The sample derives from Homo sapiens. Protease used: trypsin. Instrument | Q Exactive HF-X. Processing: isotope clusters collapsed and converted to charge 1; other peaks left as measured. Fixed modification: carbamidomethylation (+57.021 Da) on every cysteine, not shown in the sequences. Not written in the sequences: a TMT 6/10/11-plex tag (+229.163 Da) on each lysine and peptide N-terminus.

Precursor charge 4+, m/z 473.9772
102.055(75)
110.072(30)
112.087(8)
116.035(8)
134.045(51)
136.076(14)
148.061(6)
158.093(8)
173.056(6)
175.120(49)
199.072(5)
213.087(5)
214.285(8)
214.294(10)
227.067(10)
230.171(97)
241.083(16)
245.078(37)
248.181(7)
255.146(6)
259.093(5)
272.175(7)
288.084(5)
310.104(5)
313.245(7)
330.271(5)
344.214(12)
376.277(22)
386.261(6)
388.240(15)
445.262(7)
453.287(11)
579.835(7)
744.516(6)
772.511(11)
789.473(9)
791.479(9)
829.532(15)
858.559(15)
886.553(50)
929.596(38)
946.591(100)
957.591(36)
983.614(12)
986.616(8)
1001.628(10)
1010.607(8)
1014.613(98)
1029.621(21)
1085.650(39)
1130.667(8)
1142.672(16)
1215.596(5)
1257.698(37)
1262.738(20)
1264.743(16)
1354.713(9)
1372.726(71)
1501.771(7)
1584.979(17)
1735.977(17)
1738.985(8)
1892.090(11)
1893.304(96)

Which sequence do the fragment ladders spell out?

The precursor at m/z 473.9772 with charge 4+ has a neutral mass of 1891.880 Da.

b series read N-terminus first; origin at a proton (1.007):
b? 772.511: +771.504 = an unresolved gap
b? 829.532: +57.021 = G
b? 886.553: +57.021 = G
b? 957.591: +71.038 = A
b? 1014.613: +57.022 = G
b? 1085.650: +71.037 = A
b? 1142.672: +57.022 = G
b? 1257.698: +115.026 = D
b? 1372.726: +115.028 = D
b? 1501.771: +129.045 = E
Spacing between the final b ion and MH+ minus water: 373.11 = an unresolved gap

Partial sequence: <771.504>GGAGAGDDE<373.11>.

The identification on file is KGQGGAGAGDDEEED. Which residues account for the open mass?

771.504: [TMT6plex]-K[TMT6plex]GQ, 771.501 by calculation
373.11: EED, 373.112 by calculation
Its calculated mass is 1891.880 Da, and the precursor gives 1891.880.

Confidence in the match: confident
Peak annotations: 134.045 -> y1, 772.511 -> b3, 829.532 -> b4, 886.553 -> b5, 957.591 -> b6, 1014.613 -> b7, 1085.650 -> b8, 1142.672 -> b9, 1257.698 -> b10, 1372.726 -> b11, 1501.771 -> b12, 116.035 -> y1-H2O, 245.078 -> y2-H2O, 1354.713 -> b11-H2O, 744.516 -> a3, 858.559 -> a5, 929.596 -> a6, 986.616 -> a7, 288.084 -> GDD internal, 102.055 -> Imm-E, 230.171 -> tag ion